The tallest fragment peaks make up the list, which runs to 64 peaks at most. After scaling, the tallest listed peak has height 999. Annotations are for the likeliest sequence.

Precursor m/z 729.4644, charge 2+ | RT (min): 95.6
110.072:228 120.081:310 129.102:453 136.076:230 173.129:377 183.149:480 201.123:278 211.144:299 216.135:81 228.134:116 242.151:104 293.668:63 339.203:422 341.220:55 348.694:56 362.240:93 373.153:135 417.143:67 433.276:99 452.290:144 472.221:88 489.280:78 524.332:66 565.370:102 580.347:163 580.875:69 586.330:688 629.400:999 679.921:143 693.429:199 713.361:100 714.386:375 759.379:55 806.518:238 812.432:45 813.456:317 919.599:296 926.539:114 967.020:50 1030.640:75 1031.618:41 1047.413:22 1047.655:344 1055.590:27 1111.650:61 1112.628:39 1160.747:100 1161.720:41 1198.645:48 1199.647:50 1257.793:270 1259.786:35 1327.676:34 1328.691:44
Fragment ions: [(362.240, "y3"), (433.276, "y4"), (580.347, "y5"), (693.429, "y6"), (806.518, "y7"), (919.599, "y8"), (1047.655, "y9"), (524.332, "y9++"), (1160.747, "y10"), (580.875, "y10++"), (1257.793, "y11"), (629.400, "y11++"), (679.921, "y12++"), (201.123, "b2"), (129.102, "y1-H2O"), (173.129, "a2"), (183.149, "int. PL-CO"), (211.144, "int. PL"), (216.135, "int. SK"), (242.151, "int. LQ"), (339.203, "int. PLQ"), (452.290, "int. PLQL"), (565.370, "int. PLQLL"), (120.081, "imm(F)")]
Putative IDs:
  VTPLQLLLFASKK [0.90]
Modified residues: none
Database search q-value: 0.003
Source protein: ATP-dependent RNA helicase A (Dhx9, O70133)
Position in protein: 1064-1076
Protein's organism: Mus musculus
Observed mass: 1456.914 Da
Order not shown by the fragments: S11-K13

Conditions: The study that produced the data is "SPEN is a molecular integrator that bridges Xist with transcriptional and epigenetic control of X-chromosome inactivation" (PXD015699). The analysed material came from Mus musculus. Sample conditions: material: nuclear extract; extract: GFP-trap immunoprecipitate. Proteolytic enzyme: trypsin. How were the spectra acquired? On Q Exactive HF-X, using HCD.